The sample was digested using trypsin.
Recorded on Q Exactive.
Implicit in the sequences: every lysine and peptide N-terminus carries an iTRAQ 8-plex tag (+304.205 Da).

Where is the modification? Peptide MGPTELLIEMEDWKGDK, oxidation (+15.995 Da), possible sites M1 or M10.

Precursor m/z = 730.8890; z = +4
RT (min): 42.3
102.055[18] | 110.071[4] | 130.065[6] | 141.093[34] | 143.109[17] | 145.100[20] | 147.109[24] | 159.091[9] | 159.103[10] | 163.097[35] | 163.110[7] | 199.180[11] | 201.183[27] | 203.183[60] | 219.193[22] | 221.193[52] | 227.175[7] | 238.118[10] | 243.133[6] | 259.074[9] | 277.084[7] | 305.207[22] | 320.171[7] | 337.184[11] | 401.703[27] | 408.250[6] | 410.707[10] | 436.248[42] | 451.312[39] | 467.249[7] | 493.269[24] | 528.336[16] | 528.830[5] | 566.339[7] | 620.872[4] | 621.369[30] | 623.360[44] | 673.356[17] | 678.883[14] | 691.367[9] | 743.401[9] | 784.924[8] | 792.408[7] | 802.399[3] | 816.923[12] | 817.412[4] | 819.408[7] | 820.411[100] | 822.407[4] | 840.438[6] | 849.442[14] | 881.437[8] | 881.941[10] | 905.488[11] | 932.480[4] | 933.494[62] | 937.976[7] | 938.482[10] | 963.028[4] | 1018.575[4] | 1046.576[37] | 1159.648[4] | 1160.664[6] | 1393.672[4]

b1 at 436.248, b5 at 820.411 and b6 at 933.494 can be matched with the modification on M10, but not with it on M1. Site assignment: M10 (MGPTELLIEM[Oxidation]EDWKGDK).

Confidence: 99%
Fragment annotation:
  102.055 imm. E
  159.091 imm. W
  199.180 int. LL-CO
  227.175 int. LL
  243.133 int. EL
  259.074 int. EM[Oxidation]-H2O
  277.084 int. EM[Oxidation]
  305.207 intact tag
  408.250 a1
  436.248 b1
  451.312 y1
  493.269 b2
  528.336 y4(2+)
  566.339 y2
  621.369 y5(2+)
  623.360 y3
  673.356 b4-H2O
  678.883 y6(2+)
  691.367 b4
  743.401 y7(2+)
  784.924 y8-CH4SO(2+)
  792.408 a5
  802.399 b5-H2O
  816.923 y8(2+)
  820.411 b5
  849.442 y9-CH4SO(2+)
  881.437 y9(2+)
  881.941 y9(2+)+i
  933.494 b6
  937.976 y10(2+)
  938.482 y10(2+)+i
  1018.575 a7
  1046.576 b7
  1159.648 b8